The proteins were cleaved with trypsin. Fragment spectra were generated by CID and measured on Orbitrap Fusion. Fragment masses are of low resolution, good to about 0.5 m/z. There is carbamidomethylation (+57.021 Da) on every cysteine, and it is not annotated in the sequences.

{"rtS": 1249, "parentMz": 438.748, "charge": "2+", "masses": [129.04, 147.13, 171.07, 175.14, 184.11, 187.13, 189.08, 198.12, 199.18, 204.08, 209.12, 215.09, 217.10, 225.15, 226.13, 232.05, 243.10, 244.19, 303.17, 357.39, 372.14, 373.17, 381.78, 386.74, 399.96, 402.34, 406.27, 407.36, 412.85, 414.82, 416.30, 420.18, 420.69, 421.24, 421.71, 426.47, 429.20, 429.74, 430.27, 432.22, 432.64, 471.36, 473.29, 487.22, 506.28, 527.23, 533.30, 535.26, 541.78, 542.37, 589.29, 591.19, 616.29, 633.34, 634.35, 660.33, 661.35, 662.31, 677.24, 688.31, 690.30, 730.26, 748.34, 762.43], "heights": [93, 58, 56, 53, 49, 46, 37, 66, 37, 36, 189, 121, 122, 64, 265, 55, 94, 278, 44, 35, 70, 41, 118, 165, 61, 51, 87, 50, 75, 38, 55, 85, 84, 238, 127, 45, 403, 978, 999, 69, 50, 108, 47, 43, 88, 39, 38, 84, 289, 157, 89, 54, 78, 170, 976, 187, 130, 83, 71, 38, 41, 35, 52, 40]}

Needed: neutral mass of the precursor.
The calculation (m/z − 1.00728) × 2 returns 875.481 Da.

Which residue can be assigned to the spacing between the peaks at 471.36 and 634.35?
The spacing comes out at 162.99. That corresponds to tyrosine (Y), residue mass 163.06.

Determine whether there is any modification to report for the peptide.
No.

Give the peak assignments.
147.13  y1 +K
244.19  y2 +P
357.39  y3 +L
471.36  y4 +N
634.35  y5 +Y
762.43  y6 +K
381.78  y6++
243.10  b2 +NK
406.27  b3 +Y
633.34  b5 +NL
129.04  y1-H2O
225.15  b2-H2O
616.29  b5-NH3
215.09  a2
226.13  b2-NH3 or y2-H2O
429.74  precursor-H2O++

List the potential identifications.
NKYNLPK
Probability: 99%

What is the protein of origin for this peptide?
Large ribosomal subunit protein uL18 C-terminal eukaryotes domain-containing protein (AB1Y20_023237, A0AB34JFM4), residues 42 to 48.

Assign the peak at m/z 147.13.
m/z 147.13: y1, the last residue (K), charge 1+.

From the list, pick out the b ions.
b2, b3 and b5.

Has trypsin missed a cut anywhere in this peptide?
The enzyme failed to cut after K2, giving a count of 1.